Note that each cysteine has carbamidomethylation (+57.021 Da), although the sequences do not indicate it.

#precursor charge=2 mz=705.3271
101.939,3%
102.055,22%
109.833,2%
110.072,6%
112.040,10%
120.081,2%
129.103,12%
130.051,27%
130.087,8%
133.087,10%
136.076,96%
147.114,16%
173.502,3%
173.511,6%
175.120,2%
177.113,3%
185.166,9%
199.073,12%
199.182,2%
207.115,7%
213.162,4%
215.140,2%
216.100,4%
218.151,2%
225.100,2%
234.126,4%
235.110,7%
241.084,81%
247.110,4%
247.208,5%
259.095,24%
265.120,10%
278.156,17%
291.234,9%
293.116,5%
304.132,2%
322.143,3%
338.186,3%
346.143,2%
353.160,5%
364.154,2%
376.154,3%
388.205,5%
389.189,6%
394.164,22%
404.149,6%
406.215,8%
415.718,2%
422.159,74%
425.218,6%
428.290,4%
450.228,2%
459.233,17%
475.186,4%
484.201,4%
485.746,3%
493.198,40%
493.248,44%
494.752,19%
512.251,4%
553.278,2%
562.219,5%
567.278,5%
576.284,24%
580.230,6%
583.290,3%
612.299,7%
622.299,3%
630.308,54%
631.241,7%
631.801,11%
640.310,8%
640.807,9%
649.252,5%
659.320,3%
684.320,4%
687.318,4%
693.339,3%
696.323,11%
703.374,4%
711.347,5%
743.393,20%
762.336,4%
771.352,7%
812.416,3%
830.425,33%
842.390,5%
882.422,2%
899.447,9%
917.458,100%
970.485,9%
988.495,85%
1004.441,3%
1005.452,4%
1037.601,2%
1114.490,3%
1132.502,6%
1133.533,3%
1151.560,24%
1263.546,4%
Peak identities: 147.114 is y(1); 278.156 is y(2); 406.215 is y(3); 493.248 is y(4); 630.308 is y(5); 743.393 is y(6); 830.425 is y(7); 415.718 is y(7)++; 917.458 is y(8); 459.233 is y(8)++; 988.495 is y(9); 494.752 is y(9)++; 1151.560 is y(10); 576.284 is y(10)++; 640.807 is y(11)++; 130.051 is b(1); 259.095 is b(2); 422.159 is b(3); 493.198 is b(4); 580.230 is b(5); 1004.441 is b(9); 1132.502 is b(10); 1263.546 is b(11); 129.103 is y(1)-H2O; 130.087 is y(1)-NH3; 388.205 is y(3)-H2O; 389.189 is y(3)-NH3; 612.299 is y(5)-H2O; 812.416 is y(7)-H2O; 899.447 is y(8)-H2O; 450.228 is y(8)-H2O++; 970.485 is y(9)-H2O; 485.746 is y(9)-H2O++; 567.278 is y(10)-H2O++; 631.801 is y(11)-H2O++; 241.084 is b(2)-H2O; 404.149 is b(3)-H2O; 475.186 is b(4)-H2O; 562.219 is b(5)-H2O; 649.252 is b(6)-H2O; 762.336 is b(7)-H2O; 1114.490 is b(10)-H2O; 102.055 is a(1); 394.164 is a(3); 696.323 is parent-H2O++; 207.115 is internal YA-CO; 216.100 is internal SQ; 225.100 is internal HS; 235.110 is internal YA; 265.120 is internal EY-CO; 293.116 is internal EY; 304.132 is internal YAS-H2O; 322.143 is internal YAS; 338.186 is internal SIH; 346.143 is internal EYA-H2O; 353.160 is internal HSQ; 364.154 is internal EYA; 425.218 is internal SSIH; 484.201 is internal HSQM; 110.072 is imm. H; 136.076 is imm. Y
Interpretation: (+42.01)-SEYASSIHSQMK
Estimated probability: 99%
Formula: C59H92N16O22S; Calculated mass: 1408.6293 Da; Precursor error: +7.3 ppm; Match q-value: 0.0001; Protein match: Protein YOP1 (YOP1, Q12402); Organism: Saccharomyces cerevisiae; Neutral mass: 1408.640 Da

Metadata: Material from Saccharomyces cerevisiae was analysed. The sample: method: nano C18 LC, Orbitrap Fusion DDA, label-free. Peptides were generated by digestion with trypsin. Fragment ions were generated by HCD.